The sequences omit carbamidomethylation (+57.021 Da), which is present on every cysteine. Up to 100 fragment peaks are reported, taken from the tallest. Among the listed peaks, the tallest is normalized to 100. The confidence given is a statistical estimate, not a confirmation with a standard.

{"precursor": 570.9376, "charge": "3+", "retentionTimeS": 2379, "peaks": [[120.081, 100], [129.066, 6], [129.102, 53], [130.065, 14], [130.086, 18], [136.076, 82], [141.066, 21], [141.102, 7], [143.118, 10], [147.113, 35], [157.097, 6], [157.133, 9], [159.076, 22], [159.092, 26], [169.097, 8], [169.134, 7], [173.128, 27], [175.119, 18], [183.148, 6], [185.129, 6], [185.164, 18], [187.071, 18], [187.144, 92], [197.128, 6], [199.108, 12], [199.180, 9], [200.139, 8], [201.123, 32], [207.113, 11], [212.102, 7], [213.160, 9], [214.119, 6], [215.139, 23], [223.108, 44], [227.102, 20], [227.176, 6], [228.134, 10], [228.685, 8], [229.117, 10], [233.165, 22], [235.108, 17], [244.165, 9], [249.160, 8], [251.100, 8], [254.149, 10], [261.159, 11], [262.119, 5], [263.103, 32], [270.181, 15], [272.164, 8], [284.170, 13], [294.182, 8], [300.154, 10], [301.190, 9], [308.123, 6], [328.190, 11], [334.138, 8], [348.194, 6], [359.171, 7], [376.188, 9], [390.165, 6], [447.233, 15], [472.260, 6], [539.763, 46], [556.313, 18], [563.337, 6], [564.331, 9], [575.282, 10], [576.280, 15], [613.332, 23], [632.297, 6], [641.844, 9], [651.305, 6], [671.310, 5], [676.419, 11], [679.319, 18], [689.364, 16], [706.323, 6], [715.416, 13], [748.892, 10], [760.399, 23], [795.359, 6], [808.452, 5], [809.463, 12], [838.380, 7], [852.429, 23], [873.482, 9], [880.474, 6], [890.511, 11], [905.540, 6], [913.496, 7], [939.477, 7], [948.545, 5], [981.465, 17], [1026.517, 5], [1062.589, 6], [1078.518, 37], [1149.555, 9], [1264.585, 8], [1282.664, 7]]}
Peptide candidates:
1. ADIFDAPEYIEYHK	99%
PTMs: none
Monoisotopic mass: 1709.7937 Da
Intensity explained: 38%
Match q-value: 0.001
Measured neutral mass: 1709.791 Da
Residues whose order the peaks leave open: A1-D2, F4-D5
Ions assigned:
  120.081 imm F
  129.102 y1-H2O
  130.086 y1-NH3
  136.076 imm Y
  147.113 y1
  159.076 a2
  187.071 b2
  272.164 a3
  284.170 y2
  300.154 b3
  334.138 int(FDA)
  376.188 int(DIF)
  390.165 int(PEY)
  447.233 y3
  539.763 y8^2
  575.282 y9^2
  576.280 y4
  689.364 y5
  706.323 y11^2
  795.359 int(PEYIEY)
  852.429 y6
  981.465 y7
  1078.518 y8
  1149.555 y9
  1264.585 b11

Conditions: The digestion used trypsin. Instrument: Q Exactive HF, HCD.